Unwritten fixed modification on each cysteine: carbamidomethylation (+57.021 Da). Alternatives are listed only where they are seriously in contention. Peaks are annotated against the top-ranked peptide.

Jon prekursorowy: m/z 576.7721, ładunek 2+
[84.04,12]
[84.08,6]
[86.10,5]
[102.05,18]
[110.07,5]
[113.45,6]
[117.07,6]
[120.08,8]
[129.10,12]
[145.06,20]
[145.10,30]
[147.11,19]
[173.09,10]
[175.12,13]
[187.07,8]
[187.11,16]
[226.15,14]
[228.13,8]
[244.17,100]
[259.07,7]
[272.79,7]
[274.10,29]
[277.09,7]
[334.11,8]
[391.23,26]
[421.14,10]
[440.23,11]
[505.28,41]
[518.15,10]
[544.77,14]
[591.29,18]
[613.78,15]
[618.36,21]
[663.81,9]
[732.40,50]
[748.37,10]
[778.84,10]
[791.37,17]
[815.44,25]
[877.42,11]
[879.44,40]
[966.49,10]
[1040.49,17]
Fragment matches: 147.11 (y1 +K) | 244.17 (y2 +P) | 391.23 (y3 +F) | 505.28 (y4 +N) | 618.36 (y5 +L) | 732.40 (y6 +N) | 879.44 (y7 +M[+15.9949]) | 440.23 (y7++) | 145.06 (b2 +SG) | 274.10 (b3 +E) | 421.14 (b4 +M[+15.9949]) | 129.10 (y1-H2O) | 226.15 (y2-H2O) | 815.44 (y7-CH4SO) | 518.15 (b5-NH3) | 117.07 (a2) | 187.07 (GE internal) | 228.13 (NL internal) | 259.07 (EM[+15.9949]-H2O internal) | 277.09 (EM[+15.9949] internal) | 334.11 (GEM[+15.9949] internal) | 84.04 (Imm-E-H2O) | 84.08 (Imm-K-NH3) | 86.10 (Imm-L/I) | 102.05 (Imm-E) | 120.08 (Imm-F)
Peptide call: SGEM[+15.9949]NLNFPK
Confidence: very strong, 99%
Calculated monoisotopic mass: 1151.5281 Da | Backbone bonds with an ion: 8 of 9 | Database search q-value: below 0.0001 | Source protein: Cyclase-associated protein, putative (TGME49_310030, A0A125YN74) | Protein positions: 158-167 | Organism: Toxoplasma gondii | Observed mass: 1151.530 Da

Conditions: This one is from Toxoplasma gondii ME49. Peptides were generated by digestion with trypsin. The experiment used Orbitrap Eclipse as its mass spectrometer.